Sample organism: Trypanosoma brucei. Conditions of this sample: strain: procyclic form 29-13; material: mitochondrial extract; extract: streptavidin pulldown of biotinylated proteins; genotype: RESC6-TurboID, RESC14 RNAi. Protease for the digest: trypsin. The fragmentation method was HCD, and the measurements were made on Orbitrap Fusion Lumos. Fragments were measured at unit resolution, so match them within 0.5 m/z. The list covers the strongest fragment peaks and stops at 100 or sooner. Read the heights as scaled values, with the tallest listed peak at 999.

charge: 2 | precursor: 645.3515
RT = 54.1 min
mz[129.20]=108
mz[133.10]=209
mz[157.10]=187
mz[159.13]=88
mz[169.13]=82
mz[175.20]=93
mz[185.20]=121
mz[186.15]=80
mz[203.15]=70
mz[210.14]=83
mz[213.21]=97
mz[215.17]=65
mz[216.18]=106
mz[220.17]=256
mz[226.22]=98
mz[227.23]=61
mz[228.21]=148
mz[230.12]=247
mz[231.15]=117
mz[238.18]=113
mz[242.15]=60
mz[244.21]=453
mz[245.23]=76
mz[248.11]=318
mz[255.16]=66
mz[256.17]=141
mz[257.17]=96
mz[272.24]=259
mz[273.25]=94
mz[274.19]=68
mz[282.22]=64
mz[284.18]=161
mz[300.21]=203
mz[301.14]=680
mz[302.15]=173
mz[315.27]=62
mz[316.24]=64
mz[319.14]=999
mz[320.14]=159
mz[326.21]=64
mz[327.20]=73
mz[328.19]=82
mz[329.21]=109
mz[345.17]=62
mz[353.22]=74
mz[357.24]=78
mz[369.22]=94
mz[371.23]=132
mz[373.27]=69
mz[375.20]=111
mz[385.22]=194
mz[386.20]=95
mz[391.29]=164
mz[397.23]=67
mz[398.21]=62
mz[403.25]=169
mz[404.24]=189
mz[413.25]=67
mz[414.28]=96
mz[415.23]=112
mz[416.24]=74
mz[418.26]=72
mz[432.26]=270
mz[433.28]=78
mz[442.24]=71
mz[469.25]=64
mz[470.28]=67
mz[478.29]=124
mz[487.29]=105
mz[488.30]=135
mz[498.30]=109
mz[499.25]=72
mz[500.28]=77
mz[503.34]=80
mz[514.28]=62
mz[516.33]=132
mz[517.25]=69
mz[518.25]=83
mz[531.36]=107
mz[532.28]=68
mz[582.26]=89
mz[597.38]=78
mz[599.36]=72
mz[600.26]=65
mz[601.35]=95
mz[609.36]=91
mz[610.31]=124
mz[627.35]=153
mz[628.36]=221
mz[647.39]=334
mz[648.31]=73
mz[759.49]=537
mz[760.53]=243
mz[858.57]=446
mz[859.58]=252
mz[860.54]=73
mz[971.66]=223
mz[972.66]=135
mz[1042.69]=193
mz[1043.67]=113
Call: C(+57.02)SALVLPASFPK
Est. probability: 99%
Modified residues: carbamidomethylation on C1 | Precursor error: +2.7 ppm | Share of listed intensity explained: 49% | Stretches of unproven order: C1-S2, L6-A8, P11-K12
Peak labels: 129.20 y1-H2O, 133.10 a1, 220.17 a2, 226.22 y2-H2O, 230.12 b2-H2O, 244.21 y2, 248.11 b2, 301.14 b3-H2O, 319.14 b3, 373.27 y3-H2O, 391.29 y3, 404.24 a4, 414.28 b4-H2O, 432.26 b4, 433.28 b4 13C, 478.29 y4, 503.34 a5, 514.28 b5-NH3, 531.36 b5, 628.36 y6-H2O, 759.49 y7, 760.53 y7 13C, 858.57 y8, 859.58 y8 13C, 971.66 y9, 972.66 y9 13C, 1042.69 y10, 1043.67 y10 13C